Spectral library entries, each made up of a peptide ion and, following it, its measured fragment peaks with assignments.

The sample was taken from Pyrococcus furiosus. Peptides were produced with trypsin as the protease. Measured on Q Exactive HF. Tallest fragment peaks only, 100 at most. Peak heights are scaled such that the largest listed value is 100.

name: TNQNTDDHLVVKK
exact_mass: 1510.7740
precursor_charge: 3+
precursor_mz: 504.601
mz: [205.748, 129.094, 206.815, 147.113, 130.087, 275.207, 369.986, 216.099, 110.072, 171.077, 181.061, 374.278, 299.063, 586.426, 441.181, 473.342, 294.012, 257.198, 633.830, 303.588, 113.035, 167.056, 680.838, 387.996, 198.088, 147.526]
int: [100, 98, 29, 28, 24, 20, 18, 18, 9, 9, 8, 7, 7, 6, 6, 5, 5, 5, 5, 5, 4, 4, 4, 4, 4, 4]
ann: [null, null, null, "y1", "y1-NH3", "y2", null, "b2", "immonium H", null, null, "y3", null, "y5", "b4-NH3", "y4", null, "y2-H2O", null, null, null, null, null, null, "b2-H2O", null]
Certainty: 0.99

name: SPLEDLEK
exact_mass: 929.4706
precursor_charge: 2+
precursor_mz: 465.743
mz: [120.081, 129.102, 207.165, 157.097, 422.228, 746.388, 472.287, 358.162, 147.113, 171.113, 143.118, 173.128, 672.404, 272.171, 210.026, 183.149, 185.093, 633.311, 348.183, 130.086, 588.408, 322.189, 275.207, 403.685, 389.240, 254.150, 514.301, 665.327, 393.240, 276.155, 112.087, 489.342, 363.217, 237.089, 217.083, 159.076, 175.119, 743.437, 303.537, 201.123, 255.013, 349.401, 362.028, 226.163, 242.185, 413.141, 245.076, 258.144, 246.212, 225.858, 244.172]
int: [100, 95, 93, 63, 49, 48, 45, 45, 45, 43, 39, 37, 33, 31, 28, 28, 28, 27, 26, 20, 20, 19, 18, 17, 15, 15, 14, 13, 13, 13, 12, 12, 12, 11, 11, 11, 11, 11, 10, 10, 10, 10, 9, 9, 8, 8, 8, 8, 7, 7, 6]
ann: [null, "y1-H2O", null, "a2", "y7^2", "y6", null, "int(LED)", "y1", null, null, null, null, null, null, null, "b2", "y5", null, "y1-NH3", null, null, null, null, "y3", null, null, null, null, "y2", null, null, null, null, null, null, null, null, null, null, null, null, null, null, null, null, null, "y2-H2O", null, null, null]
Certainty: 0.99

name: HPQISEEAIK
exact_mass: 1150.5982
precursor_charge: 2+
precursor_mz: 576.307
mz: [205.144, 210.025, 110.071, 206.630, 147.113, 235.118, 130.086, 226.118, 567.304, 129.102, 345.166, 874.412, 260.198, 178.053, 789.432, 212.020, 507.776, 160.043, 1014.531, 755.356, 307.006, 892.420, 558.799, 642.288, 568.687]
int: [100, 41, 37, 21, 19, 19, 15, 15, 10, 10, 10, 8, 5, 5, 4, 4, 4, 4, 4, 4, 3, 3, 3, 3, 3]
ann: [null, null, "immonium H", null, "y1", "b2", "y1-NH3", null, "p-H2O^2", "y1-H2O", "b3-H2O", "b8-H2O", "y2", null, "y7", null, "y9^2", null, "y9", null, null, "b8", null, null, null]
Certainty: 0.99

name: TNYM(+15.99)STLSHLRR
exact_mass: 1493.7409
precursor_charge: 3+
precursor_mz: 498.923
mz: [608.333, 206.732, 485.284, 136.076, 175.119, 526.801, 216.098, 129.066, 665.353, 640.332, 171.077, 656.842, 522.268, 230.082, 355.198, 113.035, 476.771, 303.535, 482.593, 199.071, 246.155, 334.703, 112.087, 444.255, 334.138, 110.071, 689.134, 284.125, 265.978, 670.837, 441.766, 379.157, 471.915, 495.376, 1260.284, 518.291, 513.283, 228.183, 386.215, 244.169, 292.245, 140.232, 283.300, 135.540, 148.859]
int: [100, 95, 92, 63, 62, 60, 43, 37, 22, 15, 15, 14, 14, 13, 13, 12, 11, 11, 11, 10, 10, 10, 9, 9, 9, 9, 8, 8, 8, 8, 8, 8, 8, 7, 7, 7, 7, 7, 7, 7, 6, 6, 6, 6, 6]
ann: ["y10-CH4SO^2", null, "y8^2", "immonium Y", "y1", null, "b2", null, null, "y10^2", null, null, null, null, null, null, "y8-NH3^2", null, null, "b2-NH3", null, "y5^2", "immonium R-NH3", null, null, "immonium H", null, null, null, null, "y7^2", "b3", null, null, null, null, null, null, null, null, null, null, null, null, null]
Certainty: 0.99

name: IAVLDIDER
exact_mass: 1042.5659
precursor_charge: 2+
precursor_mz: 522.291
mz: [304.162, 206.666, 185.134, 157.134, 760.380, 647.305, 859.454, 930.484, 532.276, 463.172, 369.150, 175.120, 120.082, 239.177, 284.197, 347.971, 172.990, 293.104, 300.063, 165.055, 401.180, 112.087, 129.103, 126.869, 153.206, 130.227]
int: [100, 86, 80, 54, 52, 42, 35, 29, 26, 16, 16, 15, 9, 8, 8, 8, 8, 7, 7, 7, 6, 6, 6, 6, 5, 5]
ann: ["y2", null, null, "a2", "y6", "y5", "y7", "y8", "y4", null, null, "y1", null, null, "b3", null, null, null, null, null, "y3-H2O", "immonium R-NH3", null, null, null, null]
Certainty: 0.99